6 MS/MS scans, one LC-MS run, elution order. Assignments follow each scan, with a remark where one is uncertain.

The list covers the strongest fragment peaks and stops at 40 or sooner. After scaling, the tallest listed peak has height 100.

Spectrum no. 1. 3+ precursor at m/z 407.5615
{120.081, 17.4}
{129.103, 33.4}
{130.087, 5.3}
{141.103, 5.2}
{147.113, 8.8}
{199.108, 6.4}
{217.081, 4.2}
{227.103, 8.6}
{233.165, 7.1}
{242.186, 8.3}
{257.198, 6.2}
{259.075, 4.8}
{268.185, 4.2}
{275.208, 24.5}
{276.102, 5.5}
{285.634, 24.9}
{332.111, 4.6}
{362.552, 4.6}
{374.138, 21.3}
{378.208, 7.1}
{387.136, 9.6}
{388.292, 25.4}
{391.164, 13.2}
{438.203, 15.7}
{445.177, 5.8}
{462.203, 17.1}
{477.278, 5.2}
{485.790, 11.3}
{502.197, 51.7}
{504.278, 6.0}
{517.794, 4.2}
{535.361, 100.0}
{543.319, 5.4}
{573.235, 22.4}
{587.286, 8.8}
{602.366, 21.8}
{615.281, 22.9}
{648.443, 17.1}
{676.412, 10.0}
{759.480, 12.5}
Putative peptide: APEM(+15.99)QIFLKK, probability 99%
Calculated mass: 1219.6635 Da
Ions assigned:
{120.081, 17.4} (imm(F))
{129.103, 33.4} (y(1)-H2O)
{130.087, 5.3} (y(1)-NH3)
{141.103, 5.2} (a(2))
{147.113, 8.8} (y(1))
{199.108, 6.4} (int(PE-CO))
{217.081, 4.2} (n/a)
{227.103, 8.6} (int(PE))
{233.165, 7.1} (n/a)
{242.186, 8.3} (int(LK))
{257.198, 6.2} (y(2)-H2O)
{259.075, 4.8} (n/a)
{268.185, 4.2} (y(4)++)
{275.208, 24.5} (y(2))
{276.102, 5.5} (int(M(+15.99)Q))
{285.634, 24.9} (n/a)
{332.111, 4.6} (n/a)
{362.552, 4.6} (n/a)
{374.138, 21.3} (int(PEM(+15.99)))
{378.208, 7.1} (n/a)
{387.136, 9.6} (n/a)
{388.292, 25.4} (y(3))
{391.164, 13.2} (n/a)
{438.203, 15.7} (n/a)
{445.177, 5.8} (b(4))
{462.203, 17.1} (n/a)
{477.278, 5.2} (n/a)
{485.790, 11.3} (n/a)
{502.197, 51.7} (int(PEM(+15.99)Q))
{504.278, 6.0} (n/a)
{517.794, 4.2} (y(8)-H2O++)
{535.361, 100.0} (y(4))
{543.319, 5.4} (n/a)
{573.235, 22.4} (b(5))
{587.286, 8.8} (n/a)
{602.366, 21.8} (n/a)
{615.281, 22.9} (int(PEM(+15.99)QI))
{648.443, 17.1} (y(5))
{676.412, 10.0} (n/a)
{759.480, 12.5} (y(6)-NH3)

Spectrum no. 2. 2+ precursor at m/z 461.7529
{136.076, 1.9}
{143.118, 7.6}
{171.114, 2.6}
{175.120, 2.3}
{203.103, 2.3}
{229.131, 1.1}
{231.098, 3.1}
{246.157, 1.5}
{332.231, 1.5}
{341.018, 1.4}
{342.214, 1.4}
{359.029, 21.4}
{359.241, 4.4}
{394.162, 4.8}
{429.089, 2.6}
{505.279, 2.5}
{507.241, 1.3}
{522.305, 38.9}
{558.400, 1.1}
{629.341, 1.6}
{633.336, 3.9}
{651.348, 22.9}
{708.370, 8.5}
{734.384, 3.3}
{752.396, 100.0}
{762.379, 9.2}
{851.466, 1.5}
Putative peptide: AVTEYLAR, probability 99%
Calculated mass: 921.4920 Da
Ions assigned:
{136.076, 1.9} (imm(Y))
{143.118, 7.6} (a(2))
{171.114, 2.6} (b(2))
{175.120, 2.3} (y(1))
{203.103, 2.3} (int(TE-CO))
{229.131, 1.1} (y(2)-NH3)
{231.098, 3.1} (int(TE))
{246.157, 1.5} (y(2))
{332.231, 1.5} (n/a)
{341.018, 1.4} (n/a)
{342.214, 1.4} (y(3)-NH3)
{359.029, 21.4} (n/a)
{359.241, 4.4} (y(3))
{394.162, 4.8} (int(TEY))
{429.089, 2.6} (n/a)
{505.279, 2.5} (y(4)-NH3)
{507.241, 1.3} (n/a)
{522.305, 38.9} (y(4))
{558.400, 1.1} (n/a)
{629.341, 1.6} (n/a)
{633.336, 3.9} (y(5)-H2O)
{651.348, 22.9} (y(5))
{708.370, 8.5} (n/a)
{734.384, 3.3} (y(6)-H2O)
{752.396, 100.0} (y(6))
{762.379, 9.2} (n/a)
{851.466, 1.5} (y(7))

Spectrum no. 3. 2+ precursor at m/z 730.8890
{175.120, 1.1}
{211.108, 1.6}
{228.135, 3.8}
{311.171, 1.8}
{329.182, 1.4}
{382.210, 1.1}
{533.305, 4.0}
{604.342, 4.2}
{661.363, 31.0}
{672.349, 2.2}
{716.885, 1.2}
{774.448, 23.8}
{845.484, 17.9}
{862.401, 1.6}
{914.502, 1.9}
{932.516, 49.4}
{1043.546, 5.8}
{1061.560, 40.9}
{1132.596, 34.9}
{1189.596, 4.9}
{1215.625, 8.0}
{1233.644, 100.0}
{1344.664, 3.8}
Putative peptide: VQTAESALGASSALR, probability 99%
Calculated mass: 1459.7631 Da
Ions assigned:
{175.120, 1.1} (y(1))
{211.108, 1.6} (b(2)-NH3)
{228.135, 3.8} (b(2))
{311.171, 1.8} (b(3)-H2O)
{329.182, 1.4} (b(3))
{382.210, 1.1} (b(4)-H2O)
{533.305, 4.0} (y(5))
{604.342, 4.2} (y(6))
{661.363, 31.0} (y(7))
{672.349, 2.2} (y(14)-H2O++)
{716.885, 1.2} (n/a)
{774.448, 23.8} (y(8))
{845.484, 17.9} (y(9))
{862.401, 1.6} (n/a)
{914.502, 1.9} (y(10)-H2O)
{932.516, 49.4} (y(10))
{1043.546, 5.8} (y(11)-H2O)
{1061.560, 40.9} (y(11))
{1132.596, 34.9} (y(12))
{1189.596, 4.9} (n/a)
{1215.625, 8.0} (y(13)-H2O)
{1233.644, 100.0} (y(13))
{1344.664, 3.8} (n/a)

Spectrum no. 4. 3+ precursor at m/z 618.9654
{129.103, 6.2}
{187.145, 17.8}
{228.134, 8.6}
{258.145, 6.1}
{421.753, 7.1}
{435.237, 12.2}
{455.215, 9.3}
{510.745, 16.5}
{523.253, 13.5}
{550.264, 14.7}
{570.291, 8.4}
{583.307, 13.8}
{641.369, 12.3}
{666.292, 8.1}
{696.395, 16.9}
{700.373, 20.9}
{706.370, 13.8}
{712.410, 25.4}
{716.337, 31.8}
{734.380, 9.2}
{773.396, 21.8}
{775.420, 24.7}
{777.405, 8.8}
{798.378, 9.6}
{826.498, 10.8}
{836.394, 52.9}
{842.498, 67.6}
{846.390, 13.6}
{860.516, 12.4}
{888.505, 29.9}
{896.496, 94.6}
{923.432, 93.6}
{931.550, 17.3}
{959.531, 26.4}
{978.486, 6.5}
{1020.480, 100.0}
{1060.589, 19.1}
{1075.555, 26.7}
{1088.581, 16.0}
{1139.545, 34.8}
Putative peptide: STYIHNPPFFQTM(+15.99)QK, probability 60% / other, probability 40%
Ions assigned:
{129.103, 6.2} (y(1)-H2O)
{187.145, 17.8} (n/a)
{228.134, 8.6} (n/a)
{258.145, 6.1} (y(2)-NH3)
{421.753, 7.1} (n/a)
{435.237, 12.2} (n/a)
{455.215, 9.3} (n/a)
{510.745, 16.5} (n/a)
{523.253, 13.5} (y(4))
{550.264, 14.7} (n/a)
{570.291, 8.4} (y(9)++)
{583.307, 13.8} (n/a)
{641.369, 12.3} (n/a)
{666.292, 8.1} (n/a)
{696.395, 16.9} (n/a)
{700.373, 20.9} (n/a)
{706.370, 13.8} (n/a)
{712.410, 25.4} (n/a)
{716.337, 31.8} (b(6))
{734.380, 9.2} (y(6)-CH4SO)
{773.396, 21.8} (n/a)
{775.420, 24.7} (n/a)
{777.405, 8.8} (n/a)
{798.378, 9.6} (y(6))
{826.498, 10.8} (n/a)
{836.394, 52.9} (n/a)
{842.498, 67.6} (n/a)
{846.390, 13.6} (b(14)-NH3++)
{860.516, 12.4} (n/a)
{888.505, 29.9} (n/a)
{896.496, 94.6} (n/a)
{923.432, 93.6} (n/a)
{931.550, 17.3} (n/a)
{959.531, 26.4} (n/a)
{978.486, 6.5} (n/a)
{1020.480, 100.0} (n/a)
{1060.589, 19.1} (n/a)
{1075.555, 26.7} (y(9)-CH4SO)
{1088.581, 16.0} (n/a)
{1139.545, 34.8} (y(9))

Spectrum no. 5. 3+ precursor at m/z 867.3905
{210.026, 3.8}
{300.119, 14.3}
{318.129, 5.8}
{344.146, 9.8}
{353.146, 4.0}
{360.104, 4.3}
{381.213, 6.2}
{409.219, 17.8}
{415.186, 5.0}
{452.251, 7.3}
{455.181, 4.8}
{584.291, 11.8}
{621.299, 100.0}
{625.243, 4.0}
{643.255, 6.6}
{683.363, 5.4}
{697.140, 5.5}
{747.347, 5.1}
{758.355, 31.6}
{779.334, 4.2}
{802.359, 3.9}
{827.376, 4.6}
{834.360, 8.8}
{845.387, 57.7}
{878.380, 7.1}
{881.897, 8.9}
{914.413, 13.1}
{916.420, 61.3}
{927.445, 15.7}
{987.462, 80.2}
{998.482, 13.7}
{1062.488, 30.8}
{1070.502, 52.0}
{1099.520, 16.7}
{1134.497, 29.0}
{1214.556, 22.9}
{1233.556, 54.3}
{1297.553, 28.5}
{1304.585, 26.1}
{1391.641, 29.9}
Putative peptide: TSELDDLAAQTSAYM(+15.99)AASHPDFSR, probability 90%
Calculated mass: 2599.1497 Da
Ions assigned:
{210.026, 3.8} (n/a)
{300.119, 14.3} (b(3)-H2O)
{318.129, 5.8} (b(3))
{344.146, 9.8} (int(LDD))
{353.146, 4.0} (n/a)
{360.104, 4.3} (n/a)
{381.213, 6.2} (n/a)
{409.219, 17.8} (y(3))
{415.186, 5.0} (n/a)
{452.251, 7.3} (n/a)
{455.181, 4.8} (n/a)
{584.291, 11.8} (n/a)
{621.299, 100.0} (y(5))
{625.243, 4.0} (n/a)
{643.255, 6.6} (b(6)-H2O)
{683.363, 5.4} (n/a)
{697.140, 5.5} (n/a)
{747.347, 5.1} (n/a)
{758.355, 31.6} (y(6))
{779.334, 4.2} (n/a)
{802.359, 3.9} (n/a)
{827.376, 4.6} (b(8)-H2O)
{834.360, 8.8} (y(15)-NH3++)
{845.387, 57.7} (b(8))
{878.380, 7.1} (y(16)++)
{881.897, 8.9} (n/a)
{914.413, 13.1} (n/a)
{916.420, 61.3} (b(9))
{927.445, 15.7} (n/a)
{987.462, 80.2} (y(9))
{998.482, 13.7} (n/a)
{1062.488, 30.8} (n/a)
{1070.502, 52.0} (y(10)-CH4SO)
{1099.520, 16.7} (n/a)
{1134.497, 29.0} (y(10))
{1214.556, 22.9} (b(12)-H2O)
{1233.556, 54.3} (y(11)-CH4SO)
{1297.553, 28.5} (y(11))
{1304.585, 26.1} (n/a)
{1391.641, 29.9} (n/a)

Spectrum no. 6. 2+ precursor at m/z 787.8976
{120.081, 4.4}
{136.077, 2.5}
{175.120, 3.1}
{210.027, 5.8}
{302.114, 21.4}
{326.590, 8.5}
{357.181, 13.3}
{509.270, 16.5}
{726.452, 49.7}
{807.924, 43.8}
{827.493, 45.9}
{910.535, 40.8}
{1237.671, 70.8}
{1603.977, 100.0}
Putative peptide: DWAEVM(+15.99)TPLEIVR, probability 90%
Calculated mass: 1573.7810 Da
Ions assigned:
{120.081, 4.4} (n/a)
{136.077, 2.5} (n/a)
{175.120, 3.1} (y(1))
{210.027, 5.8} (n/a)
{302.114, 21.4} (b(2))
{326.590, 8.5} (n/a)
{357.181, 13.3} (n/a)
{509.270, 16.5} (n/a)
{726.452, 49.7} (y(6))
{807.924, 43.8} (n/a)
{827.493, 45.9} (y(7))
{910.535, 40.8} (y(8)-CH4SO)
{1237.671, 70.8} (n/a)
{1603.977, 100.0} (n/a)

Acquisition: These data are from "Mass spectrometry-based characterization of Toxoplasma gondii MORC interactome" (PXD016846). The study covers Toxoplasma gondii RH and Toxoplasma gondii PRU. Protease: trypsin.